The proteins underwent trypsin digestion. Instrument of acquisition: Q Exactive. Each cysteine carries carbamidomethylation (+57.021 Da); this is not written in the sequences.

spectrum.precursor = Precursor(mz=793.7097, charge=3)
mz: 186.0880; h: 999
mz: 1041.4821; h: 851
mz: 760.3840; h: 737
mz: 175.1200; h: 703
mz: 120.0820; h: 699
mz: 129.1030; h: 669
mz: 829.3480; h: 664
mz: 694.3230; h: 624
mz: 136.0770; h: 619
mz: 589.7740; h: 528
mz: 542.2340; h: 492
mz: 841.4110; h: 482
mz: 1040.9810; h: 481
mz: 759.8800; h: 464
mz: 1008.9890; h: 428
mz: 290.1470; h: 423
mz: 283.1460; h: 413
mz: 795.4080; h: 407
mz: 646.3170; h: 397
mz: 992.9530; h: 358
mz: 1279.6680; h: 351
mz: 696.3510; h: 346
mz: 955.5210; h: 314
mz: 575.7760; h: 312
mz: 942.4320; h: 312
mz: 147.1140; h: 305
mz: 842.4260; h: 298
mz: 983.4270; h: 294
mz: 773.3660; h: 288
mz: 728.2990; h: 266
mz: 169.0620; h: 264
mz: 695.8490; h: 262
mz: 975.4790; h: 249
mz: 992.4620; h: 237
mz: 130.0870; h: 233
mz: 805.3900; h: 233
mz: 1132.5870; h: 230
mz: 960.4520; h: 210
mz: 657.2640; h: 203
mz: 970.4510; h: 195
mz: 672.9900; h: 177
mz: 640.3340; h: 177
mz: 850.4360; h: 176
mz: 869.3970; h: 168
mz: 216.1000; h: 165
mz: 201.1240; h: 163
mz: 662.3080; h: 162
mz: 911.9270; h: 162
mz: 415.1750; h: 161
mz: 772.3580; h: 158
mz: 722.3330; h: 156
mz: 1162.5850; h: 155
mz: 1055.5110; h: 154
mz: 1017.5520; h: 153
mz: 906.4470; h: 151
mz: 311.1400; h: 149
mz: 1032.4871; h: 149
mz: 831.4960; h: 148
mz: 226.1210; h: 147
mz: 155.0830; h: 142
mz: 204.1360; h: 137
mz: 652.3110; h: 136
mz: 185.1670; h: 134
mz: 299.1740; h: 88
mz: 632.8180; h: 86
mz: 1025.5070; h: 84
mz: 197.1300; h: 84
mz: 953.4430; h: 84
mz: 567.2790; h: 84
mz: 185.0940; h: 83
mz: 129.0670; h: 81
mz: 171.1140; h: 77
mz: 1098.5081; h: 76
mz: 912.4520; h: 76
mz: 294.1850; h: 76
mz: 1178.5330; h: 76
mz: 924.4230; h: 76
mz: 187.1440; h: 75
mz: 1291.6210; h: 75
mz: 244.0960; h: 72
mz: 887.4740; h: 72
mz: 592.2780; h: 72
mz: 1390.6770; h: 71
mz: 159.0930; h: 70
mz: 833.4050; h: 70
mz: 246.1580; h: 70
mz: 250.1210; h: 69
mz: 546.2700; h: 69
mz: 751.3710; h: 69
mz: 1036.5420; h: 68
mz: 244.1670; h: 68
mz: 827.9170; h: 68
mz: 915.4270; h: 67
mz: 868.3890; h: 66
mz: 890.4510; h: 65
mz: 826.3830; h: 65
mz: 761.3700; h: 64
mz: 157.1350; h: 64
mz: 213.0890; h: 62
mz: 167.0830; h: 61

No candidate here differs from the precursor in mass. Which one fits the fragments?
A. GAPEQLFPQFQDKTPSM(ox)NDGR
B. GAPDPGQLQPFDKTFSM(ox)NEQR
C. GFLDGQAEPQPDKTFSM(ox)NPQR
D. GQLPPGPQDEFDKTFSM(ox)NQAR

Candidate D: GQLPPGPQDEFDKTFSM(ox)NQAR. b and y ion matches: 3 for A, 4 for B, 2 for C and 11 for D.

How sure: 99%
Assigned peaks: 175.1200 (y1); 246.1580 (y2); 722.3330 (y6); 869.3970 (y7); 970.4510 (y8); 915.4270 (y15(2+)); 992.4620 (y17(2+)); 1040.9810 (y18(2+)); 694.3230 (y18(3+)); 186.0880 (b2); 299.1740 (b3); 890.4510 (b9); 906.4470 (y8-64); 960.4520 (y17-64(2+)); 1008.9890 (y18-64(2+)); 1032.4871 (y18-17(2+)); 169.0620 (b2-17); 696.3510 (b13-18(2+)); 120.0820 (F immonium); 1041.4821 (y18(2+)+i)